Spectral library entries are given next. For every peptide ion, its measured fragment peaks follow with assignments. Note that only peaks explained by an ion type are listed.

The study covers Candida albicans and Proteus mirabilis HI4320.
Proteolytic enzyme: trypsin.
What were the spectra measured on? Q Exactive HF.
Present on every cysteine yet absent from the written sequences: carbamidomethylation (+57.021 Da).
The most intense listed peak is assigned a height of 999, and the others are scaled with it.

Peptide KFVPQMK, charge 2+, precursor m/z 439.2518
120.081 851 imm(F)
129.102 999 y1-H2O
130.086 142 y1-NH3
147.113 148 y1
259.144 75 b2-NH3
278.153 200 y2
357.158 136 internal PQM
375.239 85 b3
389.187 82 y3-NH3
503.264 573 y4
602.334 90 y5
Match confidence: good

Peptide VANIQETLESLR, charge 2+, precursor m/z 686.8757
143.118 562 a2
171.113 562 b2
175.119 999 y1
285.157 662 b3
288.204 238 y2
353.180 253 internal IQE-H2O
371.191 285 internal IQE
617.374 281 y5
718.405 427 y6
847.441 643 y7
957.508 299 y8-H2O
975.507 751 y8
Match confidence: firm

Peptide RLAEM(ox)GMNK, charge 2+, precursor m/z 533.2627
129.102 999 y1-H2O
130.086 348 y1-NH3
147.113 335 y1
244.128 170 y2-NH3
261.157 274 y2
341.230 123 b3
470.273 206 b4
610.328 278 b6-CH4SO
674.326 254 b6
855.420 179 b8-CH4SO
Match confidence: good
Next best: RLAEMGM(ox)NK (speculative)

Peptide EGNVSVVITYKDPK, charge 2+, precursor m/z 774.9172
129.102 473 y1-H2O
130.086 118 y1-NH3
136.074 172 imm(Y)
147.113 203 y1
169.060 220 b2-H2O
187.071 112 b2
213.161 126 internal VI
244.166 999 y2
283.103 447 b3-H2O
286.176 214 internal VSV
301.113 389 b3
508.240 305 internal TYKD
569.260 102 b6-NH3
650.345 151 y5
751.396 121 y6
963.545 169 y8
1149.641 113 y10
Match confidence: firm